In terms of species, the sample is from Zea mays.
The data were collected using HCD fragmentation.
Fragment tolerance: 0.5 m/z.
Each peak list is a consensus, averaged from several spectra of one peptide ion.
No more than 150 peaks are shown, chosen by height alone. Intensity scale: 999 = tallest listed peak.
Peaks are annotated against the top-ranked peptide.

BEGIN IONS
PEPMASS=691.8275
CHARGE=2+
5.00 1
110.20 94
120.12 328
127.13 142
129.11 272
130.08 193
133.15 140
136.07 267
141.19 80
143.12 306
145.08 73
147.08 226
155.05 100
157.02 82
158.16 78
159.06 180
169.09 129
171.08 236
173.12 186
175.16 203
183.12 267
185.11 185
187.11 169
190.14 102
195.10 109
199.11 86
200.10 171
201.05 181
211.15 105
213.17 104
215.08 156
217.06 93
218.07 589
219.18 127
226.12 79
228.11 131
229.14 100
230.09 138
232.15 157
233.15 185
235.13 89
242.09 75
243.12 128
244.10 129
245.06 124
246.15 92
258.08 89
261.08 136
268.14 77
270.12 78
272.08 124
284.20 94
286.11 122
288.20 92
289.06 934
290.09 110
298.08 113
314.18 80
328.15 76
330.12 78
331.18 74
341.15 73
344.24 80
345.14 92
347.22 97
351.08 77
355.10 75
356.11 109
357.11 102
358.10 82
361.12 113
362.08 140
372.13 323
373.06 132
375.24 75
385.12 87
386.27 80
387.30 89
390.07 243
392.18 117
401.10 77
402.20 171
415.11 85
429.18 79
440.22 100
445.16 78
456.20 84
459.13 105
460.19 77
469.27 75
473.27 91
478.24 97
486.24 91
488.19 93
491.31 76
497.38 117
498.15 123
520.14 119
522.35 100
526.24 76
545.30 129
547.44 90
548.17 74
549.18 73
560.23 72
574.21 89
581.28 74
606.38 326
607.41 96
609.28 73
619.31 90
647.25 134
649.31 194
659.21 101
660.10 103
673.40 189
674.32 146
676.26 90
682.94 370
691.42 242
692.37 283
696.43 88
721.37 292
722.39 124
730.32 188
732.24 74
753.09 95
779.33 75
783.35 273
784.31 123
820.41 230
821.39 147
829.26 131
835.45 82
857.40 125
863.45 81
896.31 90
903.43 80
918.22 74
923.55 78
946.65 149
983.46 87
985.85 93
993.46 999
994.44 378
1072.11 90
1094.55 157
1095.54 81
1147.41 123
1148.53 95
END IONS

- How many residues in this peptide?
  It contains 13 residues.

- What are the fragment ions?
  147.08 [y1], 246.15 [y2], 347.22 [y3], 478.24 [y4], 609.28 [y5], 696.43 [y6], 783.35 [y7], 392.18 [y7 2+], 993.46 [y9], 497.38 [y9 2+], 1094.55 [y10], 218.07 [b2], 289.06 [b3], 390.07 [b4], 129.11 [y1-H2O], 228.11 [y2-H2O], 330.12 [y3-NH3], 200.10 [b2-H2O], 372.13 [b4-H2O], 469.27 [b5-H2O], 261.08 [a3], 362.08 [a4], 459.13 [a5], 682.94 [precursor-H2O 2+], 784.31 [y7 13C], 994.44 [y9 13C], 1095.54 [y10 13C]

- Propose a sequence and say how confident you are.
  C[Carbamidomethyl]GATPISSMMTVK (confident)

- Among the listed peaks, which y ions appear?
  y1, y2, y3, y4, y5, y6, y7, y9 and y10.

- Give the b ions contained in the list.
  b2, b3 and b4.

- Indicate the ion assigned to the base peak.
  The ion observed at m/z 993.46 is y9. It represents the last 9 residues (PISSMMTVK), charge 1+.

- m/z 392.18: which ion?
  m/z 392.18 is y7 2+: the last 7 residues (SSMMTVK), charge 2+.